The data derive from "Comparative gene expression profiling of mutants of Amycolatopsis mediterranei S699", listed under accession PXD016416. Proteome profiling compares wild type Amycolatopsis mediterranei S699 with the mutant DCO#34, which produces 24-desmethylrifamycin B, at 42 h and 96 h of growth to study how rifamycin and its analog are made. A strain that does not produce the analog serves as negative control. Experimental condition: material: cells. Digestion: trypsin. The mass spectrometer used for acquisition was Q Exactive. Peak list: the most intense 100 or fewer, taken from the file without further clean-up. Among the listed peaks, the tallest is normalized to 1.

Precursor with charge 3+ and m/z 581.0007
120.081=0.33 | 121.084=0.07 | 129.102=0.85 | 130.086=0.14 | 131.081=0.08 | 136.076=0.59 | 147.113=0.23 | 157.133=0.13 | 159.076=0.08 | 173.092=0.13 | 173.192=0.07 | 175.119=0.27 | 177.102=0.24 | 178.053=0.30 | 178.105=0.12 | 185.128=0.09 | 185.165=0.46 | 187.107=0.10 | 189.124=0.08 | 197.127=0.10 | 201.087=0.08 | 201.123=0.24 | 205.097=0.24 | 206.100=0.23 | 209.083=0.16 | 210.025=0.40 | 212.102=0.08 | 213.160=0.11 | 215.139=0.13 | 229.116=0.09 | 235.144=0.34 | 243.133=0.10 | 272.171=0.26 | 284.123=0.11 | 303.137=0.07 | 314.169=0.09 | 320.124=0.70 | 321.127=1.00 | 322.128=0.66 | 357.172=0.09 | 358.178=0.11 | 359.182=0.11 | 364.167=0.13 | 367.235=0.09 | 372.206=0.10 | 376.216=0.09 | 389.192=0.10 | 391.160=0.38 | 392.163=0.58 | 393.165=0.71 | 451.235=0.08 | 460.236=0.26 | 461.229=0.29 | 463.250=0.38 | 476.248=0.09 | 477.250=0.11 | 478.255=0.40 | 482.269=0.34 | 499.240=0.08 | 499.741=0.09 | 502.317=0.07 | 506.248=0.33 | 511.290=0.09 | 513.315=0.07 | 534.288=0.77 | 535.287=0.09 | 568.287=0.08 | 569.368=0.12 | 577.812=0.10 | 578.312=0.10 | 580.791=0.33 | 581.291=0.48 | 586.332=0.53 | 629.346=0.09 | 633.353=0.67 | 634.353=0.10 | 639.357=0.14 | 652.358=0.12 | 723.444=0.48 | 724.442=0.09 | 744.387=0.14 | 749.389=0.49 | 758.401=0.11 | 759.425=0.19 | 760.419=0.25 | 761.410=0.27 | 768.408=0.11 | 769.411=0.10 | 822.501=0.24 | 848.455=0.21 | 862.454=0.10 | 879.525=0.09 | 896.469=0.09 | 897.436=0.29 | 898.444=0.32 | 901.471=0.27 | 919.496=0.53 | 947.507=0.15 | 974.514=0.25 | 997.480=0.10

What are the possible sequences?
{"VIKIDPGVGTQVASTQK": "99%"}

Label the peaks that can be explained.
{"129.10": "y1-H2O", "534.29": "y5", "633.35": "y6", "919.50": "y9", "723.44": "b7", "185.17": "a2", "463.25": "y4", "482.27": "b10-NH3^2", "901.47": "y9-H2O", "761.41": "y7", "460.24": "y9^2", "822.50": "b8", "147.11": "y1", "130.09": "y1-NH3", "744.39": "y7-NH3", "569.37": "b5", "213.16": "b2", "577.81": "y12-H2O^2", "578.31": "y12-H2O^2 iso1", "634.35": "y6 iso1", "862.45": "y8", "372.21": "y7-H2O^2", "535.29": "y5 iso1", "724.44": "b7 iso1", "879.53": "b9", "376.22": "y3", "451.24": "y9-H2O^2"}